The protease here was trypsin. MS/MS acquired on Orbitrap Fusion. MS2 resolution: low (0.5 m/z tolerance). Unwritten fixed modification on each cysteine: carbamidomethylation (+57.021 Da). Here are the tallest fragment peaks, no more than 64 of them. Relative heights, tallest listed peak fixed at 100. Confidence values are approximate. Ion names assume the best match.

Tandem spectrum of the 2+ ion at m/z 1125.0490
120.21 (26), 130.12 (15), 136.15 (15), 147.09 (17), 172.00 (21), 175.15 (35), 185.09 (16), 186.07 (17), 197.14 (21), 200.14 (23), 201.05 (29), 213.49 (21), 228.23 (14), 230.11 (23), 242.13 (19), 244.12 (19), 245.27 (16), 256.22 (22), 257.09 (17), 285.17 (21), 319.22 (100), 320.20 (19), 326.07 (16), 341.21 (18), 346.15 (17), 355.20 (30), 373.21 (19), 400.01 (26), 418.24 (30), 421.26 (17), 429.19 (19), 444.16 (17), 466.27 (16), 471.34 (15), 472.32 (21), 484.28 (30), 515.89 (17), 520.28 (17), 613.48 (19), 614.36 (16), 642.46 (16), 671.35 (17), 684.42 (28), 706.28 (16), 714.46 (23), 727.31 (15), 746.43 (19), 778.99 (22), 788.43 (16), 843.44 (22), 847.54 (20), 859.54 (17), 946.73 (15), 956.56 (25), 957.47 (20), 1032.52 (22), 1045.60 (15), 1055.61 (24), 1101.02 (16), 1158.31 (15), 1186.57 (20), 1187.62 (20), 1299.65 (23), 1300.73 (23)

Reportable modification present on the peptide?
No.

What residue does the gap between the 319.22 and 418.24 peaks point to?
A residue mass of 99.07, that of valine (V), matches the observed gap of 99.02.

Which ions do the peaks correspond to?
147.09 is y(1) | 355.20 is y(3) | 484.28 is y(4) | 714.46 is y(6) | 843.44 is y(7) | 956.56 is y(8) | 1055.61 is y(9) | 1186.57 is y(10) | 1299.65 is y(11) | 172.00 is b(2) | 319.22 is b(3) | 418.24 is b(4) | 130.12 is y(1)-NH3 | 200.14 is y(2)-H2O | 466.27 is y(4)-H2O | 1045.60 is b(11)-H2O | 120.21 is immonium F | 1300.73 is y(11) iso1

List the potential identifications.
NGFVFGEAGALMVIETEEHAK
Match confidence: 99%

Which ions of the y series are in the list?
y1, y3, y4, y6, y7, y8, y9, y10 and y11.

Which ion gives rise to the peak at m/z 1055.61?
m/z 1055.61 is due to y(9), that is, the last 9 residues (VIETEEHAK), charge 1+.

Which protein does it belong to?
3-oxoacyl-[acyl-carrier-protein] synthase 2 (MSMEG_4328, A0R0B5), residues 235 to 255.

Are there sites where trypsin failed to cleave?
Count: 0.